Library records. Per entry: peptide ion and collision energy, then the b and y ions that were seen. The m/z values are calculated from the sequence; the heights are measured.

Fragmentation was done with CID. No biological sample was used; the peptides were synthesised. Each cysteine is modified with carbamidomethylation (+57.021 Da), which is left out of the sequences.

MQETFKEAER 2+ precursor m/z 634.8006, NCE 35
(1137.553;80) y9
(1094.482;164) b9
(1009.495;999) y8
(965.440;76) b8
(894.403;132) b7
(880.452;813) y7
(779.405;556) y6
(765.360;32) b6
(637.265;2) b5
(569.280;323) y9 2+
(505.251;474) y8 2+
(504.241;642) y4
(490.197;108) b4
(483.223;55) b8 2+
(440.730;55) y7 2+
(390.206;127) y6 2+
(389.149;198) b3
(383.184;7) b6 2+
(375.199;380) y3
(304.162;154) y2
(260.106;273) b2

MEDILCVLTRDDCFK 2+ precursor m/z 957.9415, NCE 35
(1783.835;17) y14
(1768.770;223) b14
(1654.793;35) y13
(1621.702;200) b13
(1539.766;44) y12
(1461.671;824) b12
(1426.682;231) y11
(1346.644;699) b11
(1313.598;659) y10
(1231.617;260) b10
(1153.567;370) y9
(1075.516;31) b9
(1054.499;535) y8
(974.469;36) b8
(941.415;575) y7
(892.421;45) y14 2+
(884.889;74) b14 2+
(861.384;231) b7
(840.367;367) y6
(811.355;150) b13 2+
(770.387;999) y12 2+
(762.316;35) b6
(731.339;20) b12 2+
(713.844;237) y11 2+
(684.266;266) y5
(657.302;197) y10 2+
(616.312;70) b10 2+
(602.285;127) b5
(577.287;22) y9 2+
(569.239;404) y4
(489.201;223) b4
(471.211;39) y7 2+
(454.212;600) y3
(376.117;205) b3
(294.181;38) y2

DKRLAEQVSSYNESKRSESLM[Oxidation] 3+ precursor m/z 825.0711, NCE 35
(1760.812;1) y15
(1735.861;1) b15
(1607.766;1) b14
(1533.685;8) y13
(1520.734;8) b13
(1446.653;8) y12
(1391.691;6) b12
(1359.621;6) y11
(1277.648;18) b11
(1196.558;31) y10
(1179.589;9) y20 2+
(1154.580;103) b20 2+
(1115.542;12) y19 2+
(1114.585;18) b10
(1098.038;39) b19 2+
(1082.515;35) y9
(1054.522;90) b18 2+
(1037.491;39) y18 2+
(1027.553;14) b9
(990.001;7) b17 2+
(980.949;15) y17 2+
(953.472;45) y8
(946.485;45) b16 2+
(945.431;9) y16 2+
(940.521;34) b8
(880.910;36) y15 2+
(868.434;26) b15 2+
(866.440;20) y7
(841.453;20) b7
(816.880;39) y14 2+
(804.387;999) b14 2+
(767.346;72) y13 2+
(760.871;123) b13 2+
(738.345;86) y6
(723.830;48) y12 2+
(713.394;40) b6
(696.349;22) b12 2+
(680.314;22) y11 2+
(639.328;19) b11 2+
(598.782;33) y10 2+
(584.352;12) b5
(582.244;16) y5
(557.796;23) b10 2+
(541.761;10) y9 2+
(514.280;18) b9 2+
(513.314;6) b4
(495.212;4) y4
(477.240;12) y8 2+
(470.764;13) b8 2+
(433.724;5) y7 2+
(421.230;8) b7 2+
(400.230;8) b3
(369.676;2) y6 2+
(366.169;10) y3
(357.201;11) b6 2+
(279.137;7) y2
(257.161;1) b4 2+
(244.129;3) b2

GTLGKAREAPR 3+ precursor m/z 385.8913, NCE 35
(684.415;2) b7
(628.353;1) y5
(549.823;12) y10 2+
(528.314;16) b6
(499.299;817) y9 2+
(491.277;45) b10 2+
(472.251;30) y4
(442.757;999) y8 2+
(442.751;999) b9 2+
(414.246;79) y7 2+
(407.233;18) b8 2+
(350.198;95) y6 2+
(343.209;58) y3
(342.711;58) b7 2+
(329.182;17) b4
(314.680;8) y5 2+
(272.172;29) y2
(272.160;29) b3
(175.119;13) y1
(172.108;1) y3 2+
(159.076;56) b2
(136.589;2) y2 2+

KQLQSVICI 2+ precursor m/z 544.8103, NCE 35
(960.518;2) y8
(957.519;172) b8
(832.460;47) y7
(797.488;999) b7
(719.376;68) y6
(684.404;401) b6
(591.317;150) y5
(585.336;47) b5
(504.285;43) y4
(498.303;185) b4
(479.263;762) b8 2+
(405.217;316) y3
(370.245;78) b3
(342.706;7) b6 2+
(293.171;68) b5 2+
(292.133;632) y2
(257.161;27) b2
(249.655;2) b4 2+

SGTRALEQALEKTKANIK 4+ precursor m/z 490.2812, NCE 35
(1156.596;5) b11
(1115.678;2) y10
(1044.641;3) y9
(1027.553;2) b10
(931.557;12) y8
(914.469;33) b9
(857.005;1) y15 2+
(843.432;42) b8
(802.515;27) y7
(792.939;3) b15 2+
(757.420;17) b14 2+
(743.435;30) y13 2+
(715.373;278) b7
(693.373;14) b13 2+
(686.893;414) y12 2+
(674.420;67) y6
(642.849;529) b12 2+
(624.362;371) y17 3+
(622.372;584) y11 2+
(605.355;757) y16 3+
(604.671;91) b17 3+
(586.331;273) b6
(578.801;78) b11 2+
(573.372;46) y5
(571.672;125) y15 3+
(566.976;29) b16 3+
(558.343;999) y10 2+
(522.824;729) y9 2+
(519.638;19) y14 3+
(514.280;57) b10 2+
(505.283;32) b14 3+
(473.247;125) b5
(466.282;180) y8 2+
(458.265;180) y12 3+
(457.738;228) b9 2+
(445.277;79) y4
(428.902;39) b12 3+
(422.220;225) b8 2+
(415.250;211) y11 3+
(402.210;259) b4
(401.761;259) y7 2+
(374.240;27) y3
(372.564;139) y10 3+
(358.190;172) b7 2+
(348.885;17) y9 3+
(337.713;26) y6 2+
(311.191;11) y8 3+
(293.669;45) b6 2+
(287.190;5) y5 2+
(268.176;21) y7 3+
(260.197;11) y2
(246.108;7) b3
(237.127;8) b5 2+
(225.478;3) y6 3+
(223.142;18) y4 2+
(147.113;11) y1
(145.061;15) b2

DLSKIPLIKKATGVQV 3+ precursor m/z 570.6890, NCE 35
(1365.846;1) b13
(1308.825;1) b12
(1266.814;1) y12
(1207.777;1) b11
(1153.730;14) y11
(1136.740;12) b10
(1056.678;3) y10
(1008.645;15) b9
(943.594;11) y9
(880.550;176) b8
(830.509;56) y8
(798.016;189) y15 2+
(796.990;500) b15 2+
(767.466;287) b7
(741.474;818) y14 2+
(732.961;999) b14 2+
(702.414;78) y7
(697.958;109) y13 2+
(683.427;331) b13 2+
(654.916;109) b12 2+
(654.382;109) b6
(633.911;155) y12 2+
(604.392;74) b11 2+
(577.369;56) y11 2+
(574.320;3) y6
(568.874;1) b10 2+
(557.329;211) b5
(503.282;58) y5
(472.300;41) y9 2+
(444.245;90) b4
(440.779;43) b8 2+
(415.758;20) y8 2+
(402.235;9) y4
(384.237;25) b7 2+
(351.711;2) y7 2+
(345.213;6) y3
(316.150;31) b3
(279.168;2) b5 2+
(246.145;67) y2
(229.118;197) b2